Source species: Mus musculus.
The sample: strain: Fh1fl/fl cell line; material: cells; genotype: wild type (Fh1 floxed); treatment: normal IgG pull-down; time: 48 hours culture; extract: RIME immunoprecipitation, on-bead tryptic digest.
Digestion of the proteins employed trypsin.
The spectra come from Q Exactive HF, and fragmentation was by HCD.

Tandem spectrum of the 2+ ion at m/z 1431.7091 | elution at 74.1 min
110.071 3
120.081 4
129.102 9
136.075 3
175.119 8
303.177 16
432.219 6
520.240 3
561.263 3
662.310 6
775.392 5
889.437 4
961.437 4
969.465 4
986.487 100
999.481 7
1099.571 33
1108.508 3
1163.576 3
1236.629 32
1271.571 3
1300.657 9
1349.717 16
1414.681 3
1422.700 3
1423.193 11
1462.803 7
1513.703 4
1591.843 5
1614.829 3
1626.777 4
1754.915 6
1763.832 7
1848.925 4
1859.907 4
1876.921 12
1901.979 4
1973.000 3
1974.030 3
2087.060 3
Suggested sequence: FN(+0.98)KEQQNAFYEILHLPNLTEEQR
Assignment confidence: 0.98
PTMs: deamidation on N2 | Molecular formula: C128H192N34O41 | Theoretical neutral mass: 2861.3984 Da | Error: +1.8 ppm | Cleavages seen: 19 of 22 | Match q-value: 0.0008 | Neutral mass: 2861.404 Da
Peak annotations:
110.071 3 imm H
120.081 4 imm F
129.102 9 unknown
136.075 3 imm Y
175.119 8 y1
303.177 16 y2
432.219 6 y3
520.240 3 b4
561.263 3 y4
662.310 6 y5
775.392 5 y6
889.437 4 y7
961.437 4 b8
969.465 4 y8-NH3
986.487 100 y8
999.481 7 unknown
1099.571 33 y9
1108.508 3 b9
1163.576 3 y19-NH3^2+
1236.629 32 y10
1271.571 3 b10
1300.657 9 y21^2+
1349.717 16 y11
1414.681 3 unknown
1422.700 3 parent-H2O^2+
1423.193 11 parent-NH3^2+
1462.803 7 y12
1513.703 4 b12
1591.843 5 y13
1614.829 3 unknown
1626.777 4 b13
1754.915 6 y14
1763.832 7 b14
1848.925 4 a15
1859.907 4 b15-NH3
1876.921 12 b15
1901.979 4 y15
1973.000 3 y16
1974.030 3 unknown
2087.060 3 y17